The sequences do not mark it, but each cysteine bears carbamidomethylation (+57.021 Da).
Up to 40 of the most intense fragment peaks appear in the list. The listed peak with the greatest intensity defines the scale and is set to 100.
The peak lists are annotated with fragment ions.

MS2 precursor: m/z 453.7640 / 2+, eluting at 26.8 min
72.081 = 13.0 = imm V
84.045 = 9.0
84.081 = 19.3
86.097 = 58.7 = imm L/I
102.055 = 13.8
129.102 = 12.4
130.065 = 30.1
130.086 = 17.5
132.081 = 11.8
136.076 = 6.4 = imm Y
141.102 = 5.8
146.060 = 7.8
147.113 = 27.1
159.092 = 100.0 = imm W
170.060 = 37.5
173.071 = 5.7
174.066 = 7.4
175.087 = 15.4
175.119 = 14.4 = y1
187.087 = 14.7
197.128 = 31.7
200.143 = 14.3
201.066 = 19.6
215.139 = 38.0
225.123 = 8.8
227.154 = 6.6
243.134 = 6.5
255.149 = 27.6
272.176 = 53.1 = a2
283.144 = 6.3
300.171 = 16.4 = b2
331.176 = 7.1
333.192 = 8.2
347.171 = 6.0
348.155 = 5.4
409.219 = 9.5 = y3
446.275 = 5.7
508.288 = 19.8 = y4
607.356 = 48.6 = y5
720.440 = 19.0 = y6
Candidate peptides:
1. WLVVYAR	99%
Chemical formula: C45H67N11O9; Monoisotopic mass: 905.5123 Da; Error: +1.2 ppm; Explained intensity: 46%; Protein match: Small ribosomal subunit protein uS7 (rpsG, A3DIZ8); Stretches of unproven order: Y5-A6

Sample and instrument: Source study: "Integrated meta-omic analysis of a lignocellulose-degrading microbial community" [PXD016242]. Sample details: organism: SEM1b microbial consortium (Ruminiclostridium thermocellum, Coprothermobacter proteolyticus, Methanothermobacter thermautotrophicus and others); material: cells from culture; medium: spruce cellulose medium; time: 13 h. The digest was prepared with trypsin. Instrument: Q Exactive (fragmentation by HCD).